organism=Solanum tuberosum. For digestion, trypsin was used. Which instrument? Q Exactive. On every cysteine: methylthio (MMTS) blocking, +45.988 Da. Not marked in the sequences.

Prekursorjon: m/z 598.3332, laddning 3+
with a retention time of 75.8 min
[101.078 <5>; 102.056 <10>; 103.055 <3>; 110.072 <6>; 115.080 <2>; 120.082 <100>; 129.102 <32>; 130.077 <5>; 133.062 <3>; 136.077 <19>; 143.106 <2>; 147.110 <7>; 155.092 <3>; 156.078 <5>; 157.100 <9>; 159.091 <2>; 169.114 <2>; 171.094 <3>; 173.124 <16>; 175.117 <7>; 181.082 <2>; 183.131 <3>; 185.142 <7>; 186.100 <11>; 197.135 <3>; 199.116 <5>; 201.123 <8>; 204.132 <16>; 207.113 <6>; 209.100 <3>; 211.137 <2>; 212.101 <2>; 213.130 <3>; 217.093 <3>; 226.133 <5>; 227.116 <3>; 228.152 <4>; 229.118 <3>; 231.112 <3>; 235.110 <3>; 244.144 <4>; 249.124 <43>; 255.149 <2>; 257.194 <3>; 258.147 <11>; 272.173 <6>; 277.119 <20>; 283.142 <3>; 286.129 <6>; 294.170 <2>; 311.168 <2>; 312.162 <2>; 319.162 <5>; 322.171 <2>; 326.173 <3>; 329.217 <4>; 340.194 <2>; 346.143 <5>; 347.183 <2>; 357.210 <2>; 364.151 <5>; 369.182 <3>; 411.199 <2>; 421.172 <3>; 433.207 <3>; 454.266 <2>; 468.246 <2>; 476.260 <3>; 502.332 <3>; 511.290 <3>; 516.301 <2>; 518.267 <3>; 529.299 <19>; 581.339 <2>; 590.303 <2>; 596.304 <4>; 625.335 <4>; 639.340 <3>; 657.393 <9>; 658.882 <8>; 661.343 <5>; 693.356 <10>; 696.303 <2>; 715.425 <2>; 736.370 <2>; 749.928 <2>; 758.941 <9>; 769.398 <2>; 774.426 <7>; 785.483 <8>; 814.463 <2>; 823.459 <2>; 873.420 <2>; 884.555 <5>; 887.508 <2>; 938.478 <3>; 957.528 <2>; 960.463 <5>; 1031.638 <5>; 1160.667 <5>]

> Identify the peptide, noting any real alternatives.
1. FESLGVEFVKKPLDGK: 0.99

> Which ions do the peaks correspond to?
147.110 (y(1)); 204.132 (y(2)); 319.162 (y(3)); 529.299 (y(5)); 657.393 (y(6)); 785.483 (y(7)); 884.555 (y(8)); 1160.667 (y(10)); 658.882 (y(12)^2); 715.425 (y(13)^2); 758.941 (y(14)^2); 823.459 (y(15)^2); 277.119 (b(2)); 364.151 (b(3)); 129.102 (y(1)-H2O); 511.290 (y(5)-H2O); 749.928 (y(14)-H2O^2); 814.463 (y(15)-H2O^2); 346.143 (b(3)-H2O); 249.124 (a(2)); 201.123 (internal SL); 229.118 (internal VE); 258.147 (internal SLG); 326.173 (internal PLD); 433.207 (internal GVEF); 454.266 (internal KPLD); 102.056 (Imm-E); 120.082 (Imm-F)

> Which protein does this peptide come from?
Lactoylglutathione lyase (LOC102577546, M1AE75), residues 191 to 206; it is shared, with other genes numbering 1.